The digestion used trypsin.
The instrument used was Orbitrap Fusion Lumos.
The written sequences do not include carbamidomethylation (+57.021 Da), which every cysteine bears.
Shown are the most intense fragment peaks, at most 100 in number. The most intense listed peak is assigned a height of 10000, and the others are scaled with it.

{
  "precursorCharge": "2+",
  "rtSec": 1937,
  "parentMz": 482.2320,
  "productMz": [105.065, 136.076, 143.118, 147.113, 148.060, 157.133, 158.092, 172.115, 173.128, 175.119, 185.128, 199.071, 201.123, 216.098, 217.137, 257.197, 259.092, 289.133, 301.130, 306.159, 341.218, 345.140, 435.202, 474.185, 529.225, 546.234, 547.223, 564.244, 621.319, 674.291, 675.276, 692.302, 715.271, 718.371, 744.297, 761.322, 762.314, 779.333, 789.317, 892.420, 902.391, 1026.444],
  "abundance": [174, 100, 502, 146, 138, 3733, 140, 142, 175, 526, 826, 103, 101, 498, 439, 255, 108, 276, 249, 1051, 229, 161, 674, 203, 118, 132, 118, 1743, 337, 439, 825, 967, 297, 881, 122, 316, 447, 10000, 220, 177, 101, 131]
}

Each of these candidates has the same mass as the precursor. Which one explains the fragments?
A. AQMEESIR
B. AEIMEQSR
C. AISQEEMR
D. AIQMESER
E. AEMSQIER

Answer: C

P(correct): 0.99
What each peak is:
157.13 → a2
158.09 → y1-NH3
173.13 → internal-IS-CO
175.12 → y1
185.13 → b2
201.12 → internal-IS
216.10 → internal-SQ
259.09 → internal-EE
289.13 → y2-NH3
306.16 → y2
345.14 → internal-SQE
435.20 → y3
474.19 → internal-SQEE
546.23 → y4-H2O
547.22 → y4-NH3
564.24 → y4
674.29 → y5-H2O
675.28 → y5-NH3
692.30 → y5
761.32 → y6-H2O
762.31 → y6-NH3
779.33 → y6
892.42 → y7